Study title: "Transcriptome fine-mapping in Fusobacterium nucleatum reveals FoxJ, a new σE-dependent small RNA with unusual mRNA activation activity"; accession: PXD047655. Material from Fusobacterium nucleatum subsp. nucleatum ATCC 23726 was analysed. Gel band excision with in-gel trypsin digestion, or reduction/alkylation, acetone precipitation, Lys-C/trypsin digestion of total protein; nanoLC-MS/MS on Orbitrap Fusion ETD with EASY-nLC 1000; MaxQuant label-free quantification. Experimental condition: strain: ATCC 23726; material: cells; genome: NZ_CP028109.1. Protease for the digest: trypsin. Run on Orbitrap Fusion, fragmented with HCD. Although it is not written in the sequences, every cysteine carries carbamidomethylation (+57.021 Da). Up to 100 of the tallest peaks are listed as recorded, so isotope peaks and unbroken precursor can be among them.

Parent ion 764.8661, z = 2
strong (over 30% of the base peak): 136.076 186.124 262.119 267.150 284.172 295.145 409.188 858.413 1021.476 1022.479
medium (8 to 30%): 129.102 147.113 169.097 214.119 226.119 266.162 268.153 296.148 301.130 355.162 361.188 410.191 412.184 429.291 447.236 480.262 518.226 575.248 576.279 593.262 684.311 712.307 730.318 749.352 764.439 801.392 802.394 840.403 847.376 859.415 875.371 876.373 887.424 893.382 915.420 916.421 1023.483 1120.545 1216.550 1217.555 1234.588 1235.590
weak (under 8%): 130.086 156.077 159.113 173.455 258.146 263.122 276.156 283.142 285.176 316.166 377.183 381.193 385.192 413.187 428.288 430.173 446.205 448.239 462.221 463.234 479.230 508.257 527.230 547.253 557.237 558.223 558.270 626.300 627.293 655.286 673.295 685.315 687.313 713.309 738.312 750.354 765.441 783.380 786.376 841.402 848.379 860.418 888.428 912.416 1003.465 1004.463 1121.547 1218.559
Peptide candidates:
  FFNVYGPQEYHK - confident, 99%
Mods: none; Formula: C74H97N17O19; Share of listed intensity explained: 74%; Cleavages seen: 9 of 11; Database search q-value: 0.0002; Source protein: ADP-L-glycero-D-manno-heptose-6-epimerase (hldD, Q8RIA5); Species: Fusobacterium nucleatum; Precursor neutral mass: 1527.718 Da; Residues the ladder does not order: P7-Q8
Peak annotations: 267.150 = a2, 409.188 = b3, 295.145 = b2, 858.413 = y7, 1021.476 = y8, 186.124 = int. NV-CO, 284.172 = y2, 262.119 = int. FN, 1022.479 = y8 13C, 136.076 = Imm-Y, 801.392 = y6, 859.415 = y7 13C, 447.236 = y3, 266.162 = y2-H2O, 301.130 = int. YH, 268.153 = a2 13C, 410.191 = b3 13C, 214.119 = int. NV, 355.162 = int. PQE, 802.394 = y6 13C, 226.119 = int. PQ, 296.148 = b2 13C, 129.102 = y1-H2O, 147.113 = y1, 1234.588 = y10, 576.279 = y4, 480.262 = a4, 361.188 = int. FNV, 412.184 = int. GPQE, 1120.545 = y9, 518.226 = int. PQEY, 1023.483 = y8 13C2, 840.403 = y7-H2O, 1235.590 = y10 13C, 1121.547 = y9 13C, 283.142 = int. GPQ, 430.173 = int. EYH, 508.257 = b4, 1003.465 = y8-H2O, 1004.463 = y8-H2O 13C, 130.086 = y1-NH3, 448.239 = y3 13C, 655.286 = int. PQEYH, 860.418 = y7 13C2, 377.183 = int. NVY, 783.380 = y6-H2O, 446.205 = int. YGPQ, 285.176 = y2 13C, 413.187 = int. GPQE 13C, 558.270 = y4-H2O, 841.402 = y7-H2O 13C, 263.122 = int. FN 13C, 687.313 = y5-NH3, 381.193 = a3
Probably co-isolated: SVAREENEVSDYYGVMGEEK (3+), giving 258.146 = b3, 276.156 = y2, 462.221 = y4, 593.262 = y5, 749.352 = y7, 786.376 = b7, 912.416 = y8, 915.420 = b8, 1216.550 = b11